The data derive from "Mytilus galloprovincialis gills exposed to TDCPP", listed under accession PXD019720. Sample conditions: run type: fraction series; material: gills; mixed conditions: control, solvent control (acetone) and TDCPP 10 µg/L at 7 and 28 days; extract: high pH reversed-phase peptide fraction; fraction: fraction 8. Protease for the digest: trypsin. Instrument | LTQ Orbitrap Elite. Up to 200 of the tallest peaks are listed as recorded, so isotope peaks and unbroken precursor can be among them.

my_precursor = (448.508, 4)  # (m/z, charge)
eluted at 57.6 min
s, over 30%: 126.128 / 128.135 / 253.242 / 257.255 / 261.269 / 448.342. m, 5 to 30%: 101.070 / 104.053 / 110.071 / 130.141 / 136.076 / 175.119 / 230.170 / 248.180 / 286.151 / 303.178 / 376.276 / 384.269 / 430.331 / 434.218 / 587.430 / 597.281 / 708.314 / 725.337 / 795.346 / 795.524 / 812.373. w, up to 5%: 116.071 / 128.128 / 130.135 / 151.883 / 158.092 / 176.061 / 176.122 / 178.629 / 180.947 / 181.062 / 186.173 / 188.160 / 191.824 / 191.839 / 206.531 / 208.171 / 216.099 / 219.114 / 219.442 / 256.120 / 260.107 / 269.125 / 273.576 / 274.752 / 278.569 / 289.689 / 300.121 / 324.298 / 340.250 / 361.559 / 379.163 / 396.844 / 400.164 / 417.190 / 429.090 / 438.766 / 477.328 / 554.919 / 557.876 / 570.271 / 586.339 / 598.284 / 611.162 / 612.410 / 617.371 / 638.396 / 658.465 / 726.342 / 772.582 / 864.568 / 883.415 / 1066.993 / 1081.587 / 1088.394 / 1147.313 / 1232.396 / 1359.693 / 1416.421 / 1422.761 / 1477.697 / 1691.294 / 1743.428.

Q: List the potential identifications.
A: (+229.16)-K(+229.16)AHLASQYMQR, 99%

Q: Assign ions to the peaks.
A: 126.13 -> tag reporter, 128.14 -> tag reporter, 130.14 -> tag reporter, 597.28 -> y4, 110.07 -> imm(H), 434.22 -> y3, 136.08 -> imm(Y), 812.37 -> y6, 175.12 -> y1, 230.17 -> whole tag, 708.31 -> y5-NH3, 795.52 -> b3, 725.34 -> y5, 286.15 -> y2-NH3, 303.18 -> y2, 587.43 -> b1, 101.07 -> imm(Q), 795.35 -> y6-NH3, 104.05 -> imm(M), 658.47 -> b2, 130.14 -> tag reporter, 883.42 -> y7, 216.10 -> int. SQ, 260.11 -> int. MQ, 158.09 -> y1-NH3, 379.16 -> int. SQY, 128.13 -> tag reporter, 417.19 -> y3-NH3, 598.28 -> y4 13C, 726.34 -> y5 13C, 176.12 -> y1 13C

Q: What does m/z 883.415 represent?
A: That's y7 at m/z 883.415, in other words the last 7 residues (ASQYMQR), charge 1+.

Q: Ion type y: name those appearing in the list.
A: y1, y2, y3, y4, y5, y6 and y7.